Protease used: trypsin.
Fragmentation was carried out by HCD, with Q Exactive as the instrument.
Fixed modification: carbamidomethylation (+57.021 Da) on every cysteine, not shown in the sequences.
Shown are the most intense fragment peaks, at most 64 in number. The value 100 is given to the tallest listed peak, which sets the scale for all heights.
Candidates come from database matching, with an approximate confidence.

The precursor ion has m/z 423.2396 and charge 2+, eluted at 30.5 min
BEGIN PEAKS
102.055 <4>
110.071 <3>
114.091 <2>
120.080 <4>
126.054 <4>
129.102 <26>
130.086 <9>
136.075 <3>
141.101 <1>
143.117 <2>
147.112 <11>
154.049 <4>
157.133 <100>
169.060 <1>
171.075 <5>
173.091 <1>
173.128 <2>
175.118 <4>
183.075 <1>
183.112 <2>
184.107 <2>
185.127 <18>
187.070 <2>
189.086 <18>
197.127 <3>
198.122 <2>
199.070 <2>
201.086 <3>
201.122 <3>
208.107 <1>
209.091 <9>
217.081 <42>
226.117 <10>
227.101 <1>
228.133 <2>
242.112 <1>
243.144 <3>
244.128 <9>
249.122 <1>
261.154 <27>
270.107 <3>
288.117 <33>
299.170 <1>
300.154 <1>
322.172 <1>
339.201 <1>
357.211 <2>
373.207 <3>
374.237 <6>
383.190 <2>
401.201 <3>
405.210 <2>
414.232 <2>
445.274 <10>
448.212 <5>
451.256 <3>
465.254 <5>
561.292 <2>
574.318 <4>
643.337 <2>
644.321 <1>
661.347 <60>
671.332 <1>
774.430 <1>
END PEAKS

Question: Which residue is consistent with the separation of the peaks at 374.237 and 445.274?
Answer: The residue matching the gap of 71.037 is alanine (A), residue mass 71.037.

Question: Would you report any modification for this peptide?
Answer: No.

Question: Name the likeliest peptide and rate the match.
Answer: AISEAINK - 99%

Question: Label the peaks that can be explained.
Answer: 102.06 = imm(E), 129.10 = y1-H2O, 130.09 = y1-NH3, 147.11 = y1, 157.13 = a2, 173.09 = EA-CO internal, 173.13 = IS-CO internal, 183.08 = EA-H2O internal, 183.11 = IS-H2O internal, 185.13 = b2, 189.09 = SE-CO internal, 199.07 = SE-H2O internal, 201.09 = EA internal, 201.12 = IS internal, 217.08 = SE internal, 228.13 = IN internal, 243.14 = y2-H2O, 244.13 = y2-NH3, 261.15 = y2, 270.11 = SEA-H2O internal, 288.12 = SEA internal, 299.17 = AIN internal, 322.17 = y6-H2O++, 357.21 = y3-NH3, 373.21 = a4, 374.24 = y3, 383.19 = b4-H2O, 401.20 = b4, 414.23 = p-H2O++, 445.27 = y4, 574.32 = y5, 643.34 = y6-H2O, 644.32 = y6-NH3, 661.35 = y6, 774.43 = y7

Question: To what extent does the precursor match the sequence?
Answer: The computed m/z is 423.2400; the error is therefore -0.9 ppm.

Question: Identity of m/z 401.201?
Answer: m/z: 401.201 | Ion: b4 | Description: the first 4 residues (AISE), charge 1+

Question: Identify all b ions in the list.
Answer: b2 and b4.